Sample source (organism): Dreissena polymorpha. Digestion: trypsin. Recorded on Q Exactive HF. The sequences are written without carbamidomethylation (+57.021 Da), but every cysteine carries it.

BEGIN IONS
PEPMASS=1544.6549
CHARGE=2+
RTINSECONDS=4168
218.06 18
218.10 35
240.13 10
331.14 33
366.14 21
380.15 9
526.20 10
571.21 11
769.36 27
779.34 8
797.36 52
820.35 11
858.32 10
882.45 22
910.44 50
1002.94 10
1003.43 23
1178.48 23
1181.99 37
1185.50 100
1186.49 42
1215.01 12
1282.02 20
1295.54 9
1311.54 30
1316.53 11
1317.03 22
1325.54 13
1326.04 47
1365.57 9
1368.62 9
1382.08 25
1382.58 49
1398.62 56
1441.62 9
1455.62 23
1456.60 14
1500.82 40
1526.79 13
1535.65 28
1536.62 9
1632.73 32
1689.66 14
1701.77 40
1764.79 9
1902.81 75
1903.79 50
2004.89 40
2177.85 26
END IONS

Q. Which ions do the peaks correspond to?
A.
- 1903.79: y16
- 1215.01: y20 2+
- 218.06: b2 +GC
- 331.14: b3 +L
- 797.36: b7
- 910.44: b8 +I
- 1185.50: b10 +CD
- 1398.62: b12 +GR
- 1632.73: b14 +PH
- 2004.89: b17 +CPD
- 1002.94: b17 2+
- 1181.99: b20 2+ +GWD
- 1325.54: b23 2+ +ESA
- 1382.08: b24 2+ +I
- 1455.62: b25 2+ +F
- 779.34: b7-H2O
- 1316.53: b23-H2O 2+
- 1317.03: b23-NH3 2+
- 769.36: a7
- 882.45: a8
- 1535.65: precursor-H2O 2+
- 526.20: int. HICD
- 571.21: int. PDGWD
- 1003.43: b17 2+ isotope
- 1382.58: b24 2+ isotope

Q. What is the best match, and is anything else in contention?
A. GCLLSEHICDGRPHCPDGWDESAIFC
Chance of being right: 90%

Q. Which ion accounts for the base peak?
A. The ion observed at m/z 1185.50 is b10. It represents the first 10 residues (GCLLSEHICD), charge 1+.

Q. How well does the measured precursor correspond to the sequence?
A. A theoretical m/z of 1544.6439 puts the error at +7.1 ppm.

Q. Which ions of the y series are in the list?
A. y16 and y20.

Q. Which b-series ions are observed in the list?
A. b2, b3, b7, b8, b10, b12, b14, b17, b20, b23, b24 and b25.